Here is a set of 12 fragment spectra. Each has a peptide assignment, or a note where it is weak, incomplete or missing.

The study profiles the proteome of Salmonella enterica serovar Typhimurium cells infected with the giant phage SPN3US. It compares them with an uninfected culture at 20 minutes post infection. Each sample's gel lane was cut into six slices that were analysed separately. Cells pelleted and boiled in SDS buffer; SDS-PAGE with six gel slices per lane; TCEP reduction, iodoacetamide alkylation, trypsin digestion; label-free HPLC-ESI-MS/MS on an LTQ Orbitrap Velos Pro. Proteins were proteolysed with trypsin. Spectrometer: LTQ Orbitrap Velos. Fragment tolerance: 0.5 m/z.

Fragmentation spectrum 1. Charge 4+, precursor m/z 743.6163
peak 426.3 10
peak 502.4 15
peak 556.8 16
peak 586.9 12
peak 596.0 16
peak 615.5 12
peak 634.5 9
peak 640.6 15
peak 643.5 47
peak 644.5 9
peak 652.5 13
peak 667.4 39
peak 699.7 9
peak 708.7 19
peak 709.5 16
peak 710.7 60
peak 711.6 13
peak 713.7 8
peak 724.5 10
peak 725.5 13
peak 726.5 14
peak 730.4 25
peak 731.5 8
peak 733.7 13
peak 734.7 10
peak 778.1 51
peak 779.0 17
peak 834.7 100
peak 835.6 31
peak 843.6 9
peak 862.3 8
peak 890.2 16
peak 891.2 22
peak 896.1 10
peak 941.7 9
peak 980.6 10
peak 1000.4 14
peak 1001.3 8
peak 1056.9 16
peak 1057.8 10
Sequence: VWTDEESNQTIIAGM[+15.9949]GELHLDIIVDR at M+1
Assignment confidence: very likely
Other candidates: none close
Mods: oxidation on M15; Bond coverage: 11 of 25; Residues the ladder does not order: V1-W2, D4-Q9, A13-M15, G16-L18, I22-R26
Interpreted peaks:
* 834.7 = y15++
* 778.1 = y14++
* 730.4 = y6
* 891.2 = y16++
* 640.6 = y11++
* 502.4 = y4 or b4
* 615.5 = y5
* 980.6 = y8
* 896.1 = y24+++
* 941.7 = y17++
* 843.6 = y7
* 862.3 = y23+++
* 731.5 = y6 isotope

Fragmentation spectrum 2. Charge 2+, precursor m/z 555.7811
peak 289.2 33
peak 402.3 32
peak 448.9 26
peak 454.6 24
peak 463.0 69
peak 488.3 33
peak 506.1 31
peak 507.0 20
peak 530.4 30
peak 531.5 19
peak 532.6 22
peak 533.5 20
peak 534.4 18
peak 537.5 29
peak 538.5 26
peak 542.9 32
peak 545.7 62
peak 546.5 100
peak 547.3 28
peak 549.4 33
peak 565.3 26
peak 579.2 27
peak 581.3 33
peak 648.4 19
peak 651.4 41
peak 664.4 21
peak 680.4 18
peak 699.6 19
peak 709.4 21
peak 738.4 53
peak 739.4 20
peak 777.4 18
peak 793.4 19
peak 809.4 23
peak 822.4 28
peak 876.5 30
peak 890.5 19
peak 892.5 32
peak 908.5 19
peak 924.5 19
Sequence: AM[+31.9898]VEVFLNR
Assignment confidence: toss-up
Other candidates: none close
Interpreted peaks:
* 546.5 = precursor-H2O++
* 549.4 = y4
* 289.2 = y2
* 402.3 = y3
* 876.5 = y7
* 822.4 = b7
* 709.4 = b6
* 648.4 = y5
* 908.5 = a8
* 777.4 = y6

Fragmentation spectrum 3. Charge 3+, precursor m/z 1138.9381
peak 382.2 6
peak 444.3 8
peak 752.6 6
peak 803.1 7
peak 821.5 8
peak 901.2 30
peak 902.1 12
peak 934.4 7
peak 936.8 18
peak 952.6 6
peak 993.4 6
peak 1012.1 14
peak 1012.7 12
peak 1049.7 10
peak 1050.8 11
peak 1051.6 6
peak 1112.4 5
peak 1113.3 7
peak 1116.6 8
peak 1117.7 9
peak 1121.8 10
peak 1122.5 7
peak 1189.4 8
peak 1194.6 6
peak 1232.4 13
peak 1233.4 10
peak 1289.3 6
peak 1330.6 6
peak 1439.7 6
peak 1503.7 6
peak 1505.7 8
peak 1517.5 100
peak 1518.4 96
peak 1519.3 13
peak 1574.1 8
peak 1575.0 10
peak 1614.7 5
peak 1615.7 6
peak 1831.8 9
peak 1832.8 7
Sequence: [+26.0157]-NQLPSGSELSLYDIAPVTPGVAVDLSHIPTAVK
Assignment confidence: toss-up
Other candidates: none close
Interpreted peaks:
* 1517.5 = y30++
* 901.2 = y18++
* 936.8 = y19++
* 1012.1 = y30+++
* 1232.4 = y24++
* 1050.8 = y21++
* 1049.7 = y31+++
* 1574.1 = y31++
* 821.5 = b8-H2O
* 934.4 = b9-H2O
* 803.1 = y16++
* 752.6 = y15++
* 382.2 = b3
* 993.4 = y20++
* 1615.7 = b15 isotope
* 952.6 = b9
* 1503.7 = y15
* 1614.7 = b15

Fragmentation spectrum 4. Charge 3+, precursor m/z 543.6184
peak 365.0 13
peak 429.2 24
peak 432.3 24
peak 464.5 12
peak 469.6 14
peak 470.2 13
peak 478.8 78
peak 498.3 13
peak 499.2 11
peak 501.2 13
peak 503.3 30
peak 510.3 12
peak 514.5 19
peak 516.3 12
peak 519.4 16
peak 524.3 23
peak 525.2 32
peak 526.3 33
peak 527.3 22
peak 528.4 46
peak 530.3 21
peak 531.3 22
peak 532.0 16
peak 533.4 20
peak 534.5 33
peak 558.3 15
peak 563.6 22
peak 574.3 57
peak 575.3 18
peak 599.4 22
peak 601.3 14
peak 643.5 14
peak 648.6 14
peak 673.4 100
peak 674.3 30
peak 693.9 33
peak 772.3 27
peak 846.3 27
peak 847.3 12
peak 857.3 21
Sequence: [+42.0106]-SLTDAAQQVVAAVEGK
Assignment confidence: likely
Other candidates: none close
Interpreted peaks:
* 673.4 = y7
* 478.8 = b9++
* 574.3 = y6
* 528.4 = b10++
* 693.9 = y14++
* 674.3 = y7 isotope
* 503.3 = y5
* 429.2 = b8++
* 432.3 = y4
* 599.4 = b12++
* 857.3 = b8
* 530.3 = b5
* 575.3 = y6 isotope
* 519.4 = b10-H2O++
* 643.5 = y13++
* 601.3 = b6

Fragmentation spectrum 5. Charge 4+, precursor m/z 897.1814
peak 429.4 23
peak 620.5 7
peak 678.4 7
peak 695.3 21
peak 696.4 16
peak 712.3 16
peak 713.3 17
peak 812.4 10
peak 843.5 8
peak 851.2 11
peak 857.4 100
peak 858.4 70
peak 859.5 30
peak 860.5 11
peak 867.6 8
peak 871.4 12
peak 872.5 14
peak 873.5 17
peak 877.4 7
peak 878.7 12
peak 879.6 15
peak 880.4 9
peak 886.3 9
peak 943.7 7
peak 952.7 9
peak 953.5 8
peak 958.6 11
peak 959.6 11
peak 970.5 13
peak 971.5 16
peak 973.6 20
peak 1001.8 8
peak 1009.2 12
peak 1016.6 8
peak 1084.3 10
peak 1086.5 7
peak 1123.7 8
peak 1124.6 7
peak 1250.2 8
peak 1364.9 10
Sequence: EANNLGIPVFAIVDTNSDP[+15.9949]DGVDFVIPGNDDAIR
Assignment confidence: long shot
Other candidates: none close
Interpreted peaks:
* 857.4 = y8
* 858.4 = y8 isotope
* 695.3 = b7-NH3
* 712.3 = b7
* 970.5 = y9
* 878.7 = b17++
* 1250.2 = b24-H2O++
* 1016.6 = y19++
* 620.5 = b12++

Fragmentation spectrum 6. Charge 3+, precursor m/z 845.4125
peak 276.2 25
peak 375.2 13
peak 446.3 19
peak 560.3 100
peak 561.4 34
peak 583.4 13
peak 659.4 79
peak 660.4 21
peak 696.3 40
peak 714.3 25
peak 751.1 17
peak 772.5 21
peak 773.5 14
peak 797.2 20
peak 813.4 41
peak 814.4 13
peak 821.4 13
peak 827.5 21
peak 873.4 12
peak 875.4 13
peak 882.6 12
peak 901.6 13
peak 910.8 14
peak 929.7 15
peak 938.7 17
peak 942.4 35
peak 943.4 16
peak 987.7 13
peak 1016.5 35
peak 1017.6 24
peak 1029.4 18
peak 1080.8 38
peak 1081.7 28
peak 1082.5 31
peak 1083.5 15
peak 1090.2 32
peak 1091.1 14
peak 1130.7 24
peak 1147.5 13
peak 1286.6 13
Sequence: [+42.0106]-VDVGSTLVESAGETMDEIVNAVTR
Assignment confidence: likely
Other candidates: none close
Interpreted peaks:
* 560.3 = y5
* 659.4 = y6
* 813.4 = b8
* 696.3 = b7-H2O
* 1080.8 = b21++
* 942.4 = b9
* 1016.5 = y9
* 561.4 = y5 isotope
* 1090.2 = y21++
* 1082.5 = b11-H2O
* 714.3 = b7
* 276.2 = y2
* 1017.6 = y9 isotope
* 660.4 = y6 isotope
* 772.5 = y7
* 797.2 = y15++
* 446.3 = y4
* 1029.4 = b10
* 751.1 = b15-H2O++
* 938.7 = b18++
* 943.4 = b9 isotope
* 1083.5 = b11-H2O isotope
* 929.7 = b18-H2O++
* 910.8 = y17++
* 375.2 = y3
* 814.4 = b8 isotope
* 1147.5 = y10
* 901.6 = y8
* 1286.6 = b13
* 583.4 = b6-H2O

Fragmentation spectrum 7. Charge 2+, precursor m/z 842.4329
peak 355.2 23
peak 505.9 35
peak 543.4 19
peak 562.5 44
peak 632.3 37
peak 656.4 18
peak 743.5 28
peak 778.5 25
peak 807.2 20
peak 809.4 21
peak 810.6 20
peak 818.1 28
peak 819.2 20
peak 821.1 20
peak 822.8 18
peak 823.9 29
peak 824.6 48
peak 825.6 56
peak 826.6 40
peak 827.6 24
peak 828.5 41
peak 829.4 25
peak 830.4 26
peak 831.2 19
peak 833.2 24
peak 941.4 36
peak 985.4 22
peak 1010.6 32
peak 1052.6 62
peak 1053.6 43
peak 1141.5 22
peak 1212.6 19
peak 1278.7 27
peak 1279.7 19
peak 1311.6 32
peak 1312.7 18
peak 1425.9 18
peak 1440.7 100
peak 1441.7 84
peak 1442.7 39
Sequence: M[+15.9949]E[-18.0106]FPEPVISIAVEPK
Assignment confidence: very likely
Other candidates: none close
Mods: oxidation on M1 and dehydration on E2; Bond coverage: 10 of 14; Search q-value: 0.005; Residues the ladder does not order: M1-E2, P4-E5, P6-V7, P14-K15
Interpreted peaks:
* 1440.7 = b13
* 1441.7 = b13 isotope
* 1052.6 = y10
* 1053.6 = y10 isotope
* 828.5 = b7
* 632.3 = b5
* 941.4 = b8
* 1311.6 = b12
* 743.5 = y7
* 1278.7 = y12
* 829.4 = b7 isotope
* 833.2 = precursor-H2O++
* 355.2 = y3-H2O
* 1141.5 = b10
* 1279.7 = y12 isotope
* 1212.6 = b11
* 543.4 = y5
* 1312.7 = b12 isotope
* 1425.9 = y13
* 656.4 = y6

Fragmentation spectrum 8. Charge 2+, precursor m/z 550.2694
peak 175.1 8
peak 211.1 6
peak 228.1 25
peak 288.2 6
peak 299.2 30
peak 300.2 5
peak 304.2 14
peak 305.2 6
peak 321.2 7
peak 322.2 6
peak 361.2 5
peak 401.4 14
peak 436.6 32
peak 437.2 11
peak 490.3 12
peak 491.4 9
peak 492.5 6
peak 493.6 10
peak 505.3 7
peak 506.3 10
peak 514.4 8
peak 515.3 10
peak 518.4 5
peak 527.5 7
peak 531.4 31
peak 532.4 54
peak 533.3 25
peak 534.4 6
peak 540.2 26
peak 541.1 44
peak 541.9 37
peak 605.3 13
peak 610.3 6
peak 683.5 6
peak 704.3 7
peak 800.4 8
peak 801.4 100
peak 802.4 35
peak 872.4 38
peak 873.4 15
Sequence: LNAPVDEQ[+0.9840]GR
Assignment confidence: very likely
Other candidates: none close
Mods: deamidation on Q8; Bond coverage: 7 of 9; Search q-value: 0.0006; Residues the ladder does not order: L1-N2, Q8-G9
Interpreted peaks:
* 801.4 = y7
* 541.1 = precursor-H2O++
* 872.4 = y8
* 802.4 = y7 isotope
* 436.6 = y8++
* 299.2 = b3
* 228.1 = b2
* 873.4 = y8 isotope
* 401.4 = y7++
* 605.3 = y5
* 490.3 = y4
* 175.1 = y1
* 704.3 = y6
* 211.1 = b2-NH3
* 610.3 = b6
* 361.2 = y3

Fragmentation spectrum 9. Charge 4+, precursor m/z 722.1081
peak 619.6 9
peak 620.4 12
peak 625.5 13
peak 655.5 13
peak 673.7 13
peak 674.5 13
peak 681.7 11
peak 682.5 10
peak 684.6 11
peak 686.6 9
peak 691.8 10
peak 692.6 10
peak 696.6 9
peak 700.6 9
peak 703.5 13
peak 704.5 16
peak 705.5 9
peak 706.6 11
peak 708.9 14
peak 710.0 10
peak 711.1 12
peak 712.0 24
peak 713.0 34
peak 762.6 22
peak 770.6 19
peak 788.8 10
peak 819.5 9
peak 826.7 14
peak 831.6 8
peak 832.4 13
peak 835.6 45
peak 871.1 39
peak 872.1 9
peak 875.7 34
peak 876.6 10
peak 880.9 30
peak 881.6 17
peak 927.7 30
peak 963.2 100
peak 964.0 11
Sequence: NM[+15.9949]FIRPTDEELVGFKPDFIVMN[+0.9840]GAK
Assignment confidence: likely
Other candidates: NMFIRP[+15.9949]TDEELVGFKPDFIVMN[+0.9840]GAK, long shot
The doubt is over which residue is modified.
Interpreted peaks (best match):
* 871.1 = b22+++
* 713.0 = y13++
* 875.7 = y23+++
* 762.6 = y14++
* 620.4 = y6
* 684.6 = y12++

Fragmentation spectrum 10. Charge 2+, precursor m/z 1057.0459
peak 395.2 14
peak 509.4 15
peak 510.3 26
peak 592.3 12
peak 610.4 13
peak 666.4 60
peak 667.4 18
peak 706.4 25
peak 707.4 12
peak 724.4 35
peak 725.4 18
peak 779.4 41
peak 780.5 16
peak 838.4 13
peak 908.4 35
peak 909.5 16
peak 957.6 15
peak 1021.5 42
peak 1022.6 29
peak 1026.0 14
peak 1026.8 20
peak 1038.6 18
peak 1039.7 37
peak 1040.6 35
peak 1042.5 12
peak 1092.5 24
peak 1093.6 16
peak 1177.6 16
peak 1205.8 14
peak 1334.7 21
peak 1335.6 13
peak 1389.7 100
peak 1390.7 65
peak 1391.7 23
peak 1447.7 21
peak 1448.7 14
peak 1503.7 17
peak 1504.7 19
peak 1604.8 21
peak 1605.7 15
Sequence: [+26.0157]-LAGLQTNPDGVLELGVDYGR
Assignment confidence: likely
Other candidates: none close
Interpreted peaks:
* 1389.7 = y13
* 1390.7 = y13 isotope
* 666.4 = y6
* 1021.5 = y9
* 779.4 = y7
* 908.4 = y8
* 724.4 = b7
* 1022.6 = y9 isotope
* 510.3 = y4
* 706.4 = b7-H2O
* 1092.5 = b11
* 1604.8 = y15
* 1334.7 = b13
* 1447.7 = b14
* 1504.7 = b15
* 725.4 = b7 isotope
* 667.4 = y6 isotope
* 1503.7 = y14
* 1093.6 = b11 isotope
* 909.5 = y8 isotope
* 1177.6 = y11
* 780.5 = y7 isotope
* 509.4 = b5
* 1605.7 = y15 isotope
* 395.2 = y3
* 1448.7 = b14 isotope
* 1205.8 = b12
* 1335.6 = b13 isotope
* 610.4 = b6
* 592.3 = b6-H2O

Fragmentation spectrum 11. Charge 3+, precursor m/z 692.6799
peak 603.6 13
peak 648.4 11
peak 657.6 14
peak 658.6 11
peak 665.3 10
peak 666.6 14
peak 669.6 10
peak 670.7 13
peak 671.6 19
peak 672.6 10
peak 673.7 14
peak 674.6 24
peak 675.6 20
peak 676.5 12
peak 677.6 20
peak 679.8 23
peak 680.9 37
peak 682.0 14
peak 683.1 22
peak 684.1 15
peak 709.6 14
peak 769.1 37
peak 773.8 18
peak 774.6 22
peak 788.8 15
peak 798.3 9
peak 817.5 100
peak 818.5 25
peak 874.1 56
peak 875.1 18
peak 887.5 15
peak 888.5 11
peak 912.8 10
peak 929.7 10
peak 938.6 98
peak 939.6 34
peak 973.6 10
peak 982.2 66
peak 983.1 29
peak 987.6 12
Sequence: ISELSEEQ[+0.9840]IDTLRDEVAK
Assignment confidence: likely
Other candidates: none close
Interpreted peaks:
* 817.5 = y14++
* 938.6 = y16++
* 982.2 = y17++
* 874.1 = y15++
* 709.6 = y12++

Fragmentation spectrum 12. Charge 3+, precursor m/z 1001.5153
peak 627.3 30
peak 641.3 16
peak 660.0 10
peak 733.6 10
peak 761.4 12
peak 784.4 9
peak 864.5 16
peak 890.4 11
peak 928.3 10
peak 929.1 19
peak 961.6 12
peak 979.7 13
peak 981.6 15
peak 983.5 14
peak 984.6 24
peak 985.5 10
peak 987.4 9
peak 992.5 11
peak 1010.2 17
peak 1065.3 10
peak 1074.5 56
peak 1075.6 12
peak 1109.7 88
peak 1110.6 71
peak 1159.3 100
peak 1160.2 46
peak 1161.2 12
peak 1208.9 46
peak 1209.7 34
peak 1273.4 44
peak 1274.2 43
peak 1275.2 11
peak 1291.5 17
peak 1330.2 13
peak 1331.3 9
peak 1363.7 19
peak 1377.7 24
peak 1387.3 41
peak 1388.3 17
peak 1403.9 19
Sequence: TQNLEVVAQYQFDFGLRPAISYVQSK at M+1
Assignment confidence: long shot
Other candidates: TQNLEVVAQYQ[+0.9840]FDFGLRPAISYVQSK, long shot; TQNLEVVAQ[+0.9840]YQFDFGLRPAISYVQSK, long shot
Interpreted peaks (best match):
* 1159.3 = y20++
* 1109.7 = y19++
* 1074.5 = y18++
* 1208.9 = y21++
* 1273.4 = y22++
* 1010.2 = y17++
* 864.5 = y15++
* 983.5 = b9
* 992.5 = y9
* 1065.3 = y18-H2O++
* 733.6 = y13++
* 660.0 = y12++
* 928.3 = y16++
* 784.4 = b7